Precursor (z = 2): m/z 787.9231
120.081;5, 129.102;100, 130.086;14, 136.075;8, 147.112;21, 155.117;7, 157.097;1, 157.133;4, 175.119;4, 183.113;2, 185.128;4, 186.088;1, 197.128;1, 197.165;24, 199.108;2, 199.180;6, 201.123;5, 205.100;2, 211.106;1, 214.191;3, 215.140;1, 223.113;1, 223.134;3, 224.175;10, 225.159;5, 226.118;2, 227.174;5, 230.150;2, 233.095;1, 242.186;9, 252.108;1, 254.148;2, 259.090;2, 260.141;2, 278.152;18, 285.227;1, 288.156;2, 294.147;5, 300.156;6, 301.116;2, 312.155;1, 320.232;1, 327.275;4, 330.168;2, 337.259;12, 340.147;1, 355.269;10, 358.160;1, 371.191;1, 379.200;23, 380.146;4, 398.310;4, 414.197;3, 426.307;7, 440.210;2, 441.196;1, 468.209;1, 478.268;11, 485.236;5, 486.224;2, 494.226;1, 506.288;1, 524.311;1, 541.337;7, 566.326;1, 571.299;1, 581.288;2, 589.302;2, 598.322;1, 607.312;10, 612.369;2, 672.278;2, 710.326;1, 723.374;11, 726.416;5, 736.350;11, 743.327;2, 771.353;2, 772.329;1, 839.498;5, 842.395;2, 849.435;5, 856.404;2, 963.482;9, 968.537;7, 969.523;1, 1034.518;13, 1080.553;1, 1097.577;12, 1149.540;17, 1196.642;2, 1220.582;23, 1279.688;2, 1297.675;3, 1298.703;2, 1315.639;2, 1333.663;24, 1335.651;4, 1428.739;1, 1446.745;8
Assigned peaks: 147.112: y1 +K, 278.152: y2 +M, 379.200: y3 +T, 478.268: y4 +V, 607.312: y5 +E, 736.350: y6 +E, 849.435: y7 +L, 963.482: y8 +N, 1034.518: y9 +A, 1149.540: y10 +D, 1220.582: y11 +A, 1333.663: y12 +L, 1446.745: y13 +L, 242.186: b2 +KL, 355.269: b3 +L, 426.307: b4 +A, 541.337: b5 +D, 612.369: b6 +A, 726.416: b7 +N, 839.498: b8 +L, 968.537: b9 +E, 1097.577: b10 +E, 1196.642: b11 +V, 1428.739: b13 +TM, 129.102: y1-H2O, 130.086: y1-NH3, 260.141: y2-H2O, 589.302: y5-H2O, 1315.639: y12-H2O, 224.175: b2-H2O, 225.159: b2-NH3, 337.259: b3-H2O, 524.311: b5-NH3, 1080.553: b10-NH3, 1279.688: b12-H2O, 214.191: a2, 327.275: a3, 398.310: a4, 157.133: int. LA-CO, 183.113: int. VT-H2O, 185.128: int. LA, 186.088: int. AN, 199.180: int. LL-CO, 201.123: int. VT, 205.100: int. TM-CO, 227.174: int. LL, 233.095: int. TM, 259.090: int. EE, 300.156: int. LAD, 312.155: int. EVT-H2O, 330.168: int. EVT, 340.147: int. EEV-H2O, 358.160: int. EEV, 371.191: int. LADA, 414.197: int. DANL
Best hit: KLLADANLEEVTMK
Match confidence: 99%
Modified residues: none; Calculated mass: 1573.8385 Da; Backbone bonds with an ion: 13 of 13; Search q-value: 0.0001; From protein: Protein DEK (Dek, Q7TNV0); Protein positions: 336-349; Order not fixed by the main ion series: none

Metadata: Sample species: Mus musculus. Conditions of this sample: material: male germ cells; fraction: fraction 2. Digested with trypsin. The mass spectrometer used was Q Exactive HF, with HCD as the fragmentation method.